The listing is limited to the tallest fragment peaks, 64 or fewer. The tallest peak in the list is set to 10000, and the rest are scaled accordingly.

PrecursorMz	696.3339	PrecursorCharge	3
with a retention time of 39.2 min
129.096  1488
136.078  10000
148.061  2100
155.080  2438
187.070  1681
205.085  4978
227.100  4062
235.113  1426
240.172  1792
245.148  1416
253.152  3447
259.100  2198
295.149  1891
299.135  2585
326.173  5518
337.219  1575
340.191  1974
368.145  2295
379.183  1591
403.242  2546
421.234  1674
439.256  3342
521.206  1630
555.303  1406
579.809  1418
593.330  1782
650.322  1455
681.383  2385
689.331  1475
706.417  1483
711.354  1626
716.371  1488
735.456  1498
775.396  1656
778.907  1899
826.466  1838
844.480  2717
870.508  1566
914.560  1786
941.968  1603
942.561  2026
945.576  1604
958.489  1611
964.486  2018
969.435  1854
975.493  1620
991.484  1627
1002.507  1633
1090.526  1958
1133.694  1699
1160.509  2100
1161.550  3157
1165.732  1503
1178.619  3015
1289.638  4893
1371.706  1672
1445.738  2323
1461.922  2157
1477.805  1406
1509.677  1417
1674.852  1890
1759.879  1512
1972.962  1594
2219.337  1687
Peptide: GPIPEVLKNYMDAQYYGE
Confidence: fairly confident
Modified residues: none
Formula: C95H139N21O30S
Share of listed intensity explained: 30%
Cleavages seen: 7 of 17
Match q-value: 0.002
From protein: Cathepsin D (CTSD, P07339)
Organism: Homo sapiens
Neutral mass: 2085.980 Da
Residues the ladder does not order: G1-P2, I3-V6, K8-Q14
Peak labels:
129.096  1488 "unknown"
136.078  10000 "Y immonium"
148.061  2100 "y1"
155.080  2438 "b2"
187.070  1681 "y2-H2O"
205.085  4978 "y2"
227.100  4062 "unknown"
235.113  1426 "unknown"
240.172  1792 "a3"
245.148  1416 "unknown"
253.152  3447 "unknown"
259.100  2198 "unknown"
295.149  1891 "unknown"
299.135  2585 "unknown"
326.173  5518 "internal PEV"
337.219  1575 "unknown"
340.191  1974 "internal IPE"
368.145  2295 "y3"
379.183  1591 "unknown"
403.242  2546 "unknown"
421.234  1674 "unknown"
439.256  3342 "internal IPEV"
521.206  1630 "unknown"
555.303  1406 "unknown"
579.809  1418 "unknown"
593.330  1782 "b6"
650.322  1455 "unknown"
681.383  2385 "unknown"
689.331  1475 "unknown"
706.417  1483 "b7"
711.354  1626 "unknown"
716.371  1488 "unknown"
735.456  1498 "unknown"
775.396  1656 "unknown"
778.907  1899 "b14²⁺"
826.466  1838 "unknown"
844.480  2717 "unknown"
870.508  1566 "unknown"
914.560  1786 "unknown"
941.968  1603 "b16²⁺"
942.561  2026 "unknown"
945.576  1604 "unknown"
958.489  1611 "unknown"
964.486  2018 "unknown"
969.435  1854 "unknown"
975.493  1620 "unknown"
991.484  1627 "unknown"
1002.507  1633 "unknown"
1090.526  1958 "unknown"
1133.694  1699 "unknown"
1160.509  2100 "unknown"
1161.550  3157 "unknown"
1165.732  1503 "unknown"
1178.619  3015 "unknown"
1289.638  4893 "unknown"
1371.706  1672 "unknown"
1445.738  2323 "unknown"
1461.922  2157 "unknown"
1477.805  1406 "unknown"
1509.677  1417 "unknown"
1674.852  1890 "unknown"
1759.879  1512 "unknown"
1972.962  1594 "unknown"
2219.337  1687 "unknown"

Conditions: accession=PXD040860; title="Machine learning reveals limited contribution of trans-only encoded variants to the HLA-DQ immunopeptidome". Species sampled: Homo sapiens. Keep in mind that nobody digested this sample with a protease before measuring it. Instrument: TripleTOF 5600.